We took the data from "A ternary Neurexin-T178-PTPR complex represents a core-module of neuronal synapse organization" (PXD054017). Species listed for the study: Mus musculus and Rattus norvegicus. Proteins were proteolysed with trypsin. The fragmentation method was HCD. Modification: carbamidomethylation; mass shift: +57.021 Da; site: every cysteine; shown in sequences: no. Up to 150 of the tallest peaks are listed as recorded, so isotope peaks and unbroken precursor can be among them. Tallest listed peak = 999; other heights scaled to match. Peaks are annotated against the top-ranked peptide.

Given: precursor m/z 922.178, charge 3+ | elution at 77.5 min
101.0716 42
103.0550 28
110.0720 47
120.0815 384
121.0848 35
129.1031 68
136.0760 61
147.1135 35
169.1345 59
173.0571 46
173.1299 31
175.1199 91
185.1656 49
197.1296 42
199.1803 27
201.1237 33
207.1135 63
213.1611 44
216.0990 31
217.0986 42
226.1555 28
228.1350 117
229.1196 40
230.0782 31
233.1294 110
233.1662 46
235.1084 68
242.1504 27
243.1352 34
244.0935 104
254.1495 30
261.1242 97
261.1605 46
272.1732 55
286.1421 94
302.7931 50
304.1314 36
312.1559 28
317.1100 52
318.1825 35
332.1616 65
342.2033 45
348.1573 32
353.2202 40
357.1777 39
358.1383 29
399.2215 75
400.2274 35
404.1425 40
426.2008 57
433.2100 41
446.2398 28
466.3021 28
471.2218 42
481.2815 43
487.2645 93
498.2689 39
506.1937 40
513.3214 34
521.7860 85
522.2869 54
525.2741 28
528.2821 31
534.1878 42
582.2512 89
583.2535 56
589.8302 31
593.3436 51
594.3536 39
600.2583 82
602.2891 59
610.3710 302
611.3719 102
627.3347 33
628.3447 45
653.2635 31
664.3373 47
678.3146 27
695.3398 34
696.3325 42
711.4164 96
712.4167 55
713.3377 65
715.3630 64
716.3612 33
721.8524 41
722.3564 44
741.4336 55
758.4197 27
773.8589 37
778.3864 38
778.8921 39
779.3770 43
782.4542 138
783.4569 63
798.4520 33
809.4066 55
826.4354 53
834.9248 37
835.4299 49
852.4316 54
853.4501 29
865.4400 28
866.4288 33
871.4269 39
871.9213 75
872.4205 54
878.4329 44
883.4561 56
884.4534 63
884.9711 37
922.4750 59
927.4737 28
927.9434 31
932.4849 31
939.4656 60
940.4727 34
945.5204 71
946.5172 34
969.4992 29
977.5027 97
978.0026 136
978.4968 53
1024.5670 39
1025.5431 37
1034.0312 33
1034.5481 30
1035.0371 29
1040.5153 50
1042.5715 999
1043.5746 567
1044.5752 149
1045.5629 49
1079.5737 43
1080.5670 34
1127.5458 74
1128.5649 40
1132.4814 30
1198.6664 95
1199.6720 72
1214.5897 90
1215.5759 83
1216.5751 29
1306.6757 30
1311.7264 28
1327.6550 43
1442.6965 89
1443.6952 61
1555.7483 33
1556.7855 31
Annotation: y10 1042.57 | y10+i 1043.57 | F immonium 120.08 | y6 610.37 | y10+2i 1044.58 | y8 782.45 | int LN 228.14 | int PY-CO 233.13 | int NE 244.09 | y6+i 611.37 | int PY 261.12 | y7 711.42 | y12 1198.67 | y1 175.12 | b5-H2O 582.25 | y10(2+) 521.79 | b5 600.26 | y12+i 1199.67 | y9 945.52 | int YA 235.11 | int PYA 332.16 | int YA-CO 207.11 | b8+i 884.45 | y8+i 783.46 | Y immonium 136.08 | int PV-CO 169.13 | b8 883.46 | b5-H2O+i 583.25 | b7-NH3 809.41 | y7+i 712.42 | y10(2+)+i 522.29 | b7 826.44 | y6-NH3 593.34 | int FL-CO 233.17 | int FL 261.16 | b10 1079.57 | b4 471.22 | Q immonium 101.07 | int PV 197.13 | int PYAT 433.21 | int GPVV 353.22 | y10-H2O 1024.57 | b3 357.18 | y10-NH3 1025.54 | int FLG 318.18 | F immonium+i 121.08 | b2 243.14 | b6-H2O 695.34 | y9+i 946.52 | y5 513.32 | b8-NH3 866.43 | int NE-CO 216.10 | int GPV 254.15 | int NNE 358.14 | int QFLG 446.24 | b8-H2O 865.44 | int LGA 242.15
Call: ELNNEILGPVVQFLGVPYATPPLGAR
Confidence in the match: 0.99
PTMs: none
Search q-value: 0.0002
Precursor neutral mass: 2763.512 Da